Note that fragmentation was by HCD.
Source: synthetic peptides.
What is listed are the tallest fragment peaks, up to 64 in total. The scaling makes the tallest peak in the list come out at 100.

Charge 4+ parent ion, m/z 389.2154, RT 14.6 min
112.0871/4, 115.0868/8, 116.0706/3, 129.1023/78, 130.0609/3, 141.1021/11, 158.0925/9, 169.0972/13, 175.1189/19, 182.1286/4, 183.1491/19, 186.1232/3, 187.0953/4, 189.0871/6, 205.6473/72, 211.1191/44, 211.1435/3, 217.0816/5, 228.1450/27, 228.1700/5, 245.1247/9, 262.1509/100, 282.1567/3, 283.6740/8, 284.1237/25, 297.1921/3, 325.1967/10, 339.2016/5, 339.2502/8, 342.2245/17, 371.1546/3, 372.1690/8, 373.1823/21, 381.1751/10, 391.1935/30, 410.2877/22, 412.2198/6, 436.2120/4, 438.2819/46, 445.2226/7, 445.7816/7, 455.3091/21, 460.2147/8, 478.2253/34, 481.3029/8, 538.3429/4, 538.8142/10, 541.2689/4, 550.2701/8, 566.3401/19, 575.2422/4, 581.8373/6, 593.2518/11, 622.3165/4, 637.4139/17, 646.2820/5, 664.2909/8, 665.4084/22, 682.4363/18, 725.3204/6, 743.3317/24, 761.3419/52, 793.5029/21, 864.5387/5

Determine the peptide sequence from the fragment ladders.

Precursor: m/z 389.2154; charge: 4+; neutral mass: 1552.832 Da.

y series, C-terminal end first, starting from the mass of water plus a proton (19.018):
y1 175.1189: +156.1011 = R
y2 262.1509: +87.0320 = S
y3 391.1935: +129.0426 = E
y4 478.2253: +87.0318 = S
y5 593.2518: +115.0265 = D
y6 664.2909: +71.0391 = A
y7 761.3419: +97.0510 = P
Intact peptide (MH+) less the final y ion: 792.50 = an unassigned stretch

b ions read from the N-terminal end; the starting point is a proton (1.007):
b2 228.1450: +227.1377 = a mass that would fit A + R, or L/I + N, or Q + V
b3 325.1967: +97.0517 = P
b4 438.2819: +113.0852 = L/I
b5 566.3401: +128.0582 = Q
b6 665.4084: +99.0683 = V
b7 793.5029: +128.0945 = K

So far the sequence reads {227.1377}PLQVKPADSESR, with masses in place of the unread parts. L is written for L/I.

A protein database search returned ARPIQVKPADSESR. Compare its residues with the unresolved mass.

AR accounts for the 227.1377 gap (calc. 227.138).
Calculated mass 1552.832 Da; observed 1552.832 Da.

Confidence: very strong
Assigned peaks:
y2: 262.15
y7: 761.34
b4: 438.28
b2-NH3: 211.12
y4: 478.23
y3: 391.19
b2: 228.15
int. PAD: 284.12
y7-H2O: 743.33
b6: 665.41
a4: 410.29
b7: 793.50
y3-H2O: 373.18
int. PI-CO: 183.15
b5: 566.34
y1: 175.12
a6: 637.41
int. PA: 169.10
y5: 593.25
int. PA-CO: 141.10
y7++: 381.18
b10++: 538.81
b3: 325.20
y1-NH3: 158.09
y2-NH3: 245.12
b5++: 283.67
y4-H2O: 460.21
y7-H2O++: 372.17
b9++: 481.30
y6: 664.29
y10-NH3++: 550.27
b8++: 445.78
y8++: 445.22
int. KPAD: 412.22
int. SE-CO: 189.09
int. VK: 228.17
int. PIQ: 339.20
y6-H2O: 646.28
int. SE: 217.08
y3-H2O++: 187.10
a5: 538.34
y8-H2O++: 436.21
y5-H2O: 575.24
immonium R-NH3: 112.09
int. KPA: 297.19
int. PI: 211.14
int. PADS: 371.15